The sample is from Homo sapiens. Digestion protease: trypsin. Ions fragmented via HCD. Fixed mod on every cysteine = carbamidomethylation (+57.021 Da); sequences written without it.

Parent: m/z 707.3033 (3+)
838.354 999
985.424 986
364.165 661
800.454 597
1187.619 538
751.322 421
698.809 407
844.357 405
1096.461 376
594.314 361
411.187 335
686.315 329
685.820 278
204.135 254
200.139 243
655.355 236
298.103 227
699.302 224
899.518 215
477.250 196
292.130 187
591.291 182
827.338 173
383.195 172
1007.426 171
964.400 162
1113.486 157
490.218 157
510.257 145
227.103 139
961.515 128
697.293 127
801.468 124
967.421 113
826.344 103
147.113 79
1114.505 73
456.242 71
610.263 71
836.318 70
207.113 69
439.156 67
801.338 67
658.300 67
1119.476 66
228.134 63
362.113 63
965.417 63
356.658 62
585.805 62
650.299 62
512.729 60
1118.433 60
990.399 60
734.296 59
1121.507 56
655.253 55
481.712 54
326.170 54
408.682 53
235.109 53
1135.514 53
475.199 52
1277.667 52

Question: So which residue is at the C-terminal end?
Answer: That is lysine (K).

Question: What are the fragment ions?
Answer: 147.113 = y1, 200.139 = internal-NI-28, 204.135 = y2, 207.113 = internal-SF-28, 228.134 = internal-NI, 235.109 = internal-SF, 292.130 = internal-YQ, 362.113 = internal-SCN, 364.165 = y3, 439.156 = internal-HDAD, 475.199 = internal-SCNI, 477.250 = y4, 591.291 = y5, 610.263 = b5, 697.293 = b6, 734.296 = y6-17, 751.322 = y6, 826.344 = b7-18, 827.338 = b7-17, 838.354 = y7, 844.357 = b7, 967.421 = y8-18, 985.424 = y8, 990.399 = b8-17, 1007.426 = b8, 1096.461 = y9-17, 1113.486 = y9

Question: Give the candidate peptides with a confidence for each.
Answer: {"[Carbamyl]-KHDADSFYQFSCNICGK": "99%"}